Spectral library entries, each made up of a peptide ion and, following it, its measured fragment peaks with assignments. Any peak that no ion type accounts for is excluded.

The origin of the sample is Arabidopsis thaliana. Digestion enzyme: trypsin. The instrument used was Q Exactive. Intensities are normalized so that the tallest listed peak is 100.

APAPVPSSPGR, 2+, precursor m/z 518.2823
<pre>
[141.101] 10 a2
[169.096] 37 b2
[175.118] 9 y1
[240.133] 21 b3
[268.165] 5 internal APV
[300.657] 33 y6^2
[337.185] 6 b4
[398.717] 14 y8^2
[408.259] 4 a5
[434.233] 5 y9^2
[436.250] 6 b5
[482.760] 5 y10^2
[600.308] 100 y6
[699.378] 9 y7
[796.426] 81 y8
[867.462] 29 y9
</pre>
Estimated confidence: 0.99

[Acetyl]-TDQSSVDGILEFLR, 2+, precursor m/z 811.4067
<pre>
[144.064] 6 b1
[175.117] 16 y1
[241.080] 17 b2-H2O
[244.089] 35 internal DQ
[288.200] 10 y2
[369.135] 9 b3-H2O
[387.145] 23 b3
[435.266] 18 y3
[456.167] 17 b4-H2O
[474.179] 14 b4
[543.198] 17 b5-H2O
[564.311] 19 y4
[642.266] 14 b6-H2O
[677.393] 43 y5
[847.490] 51 y7
[962.520] 100 y8
[1061.587] 39 y9
[1148.619] 67 y10
[1235.650] 61 y11
</pre>
Estimated confidence: 0.99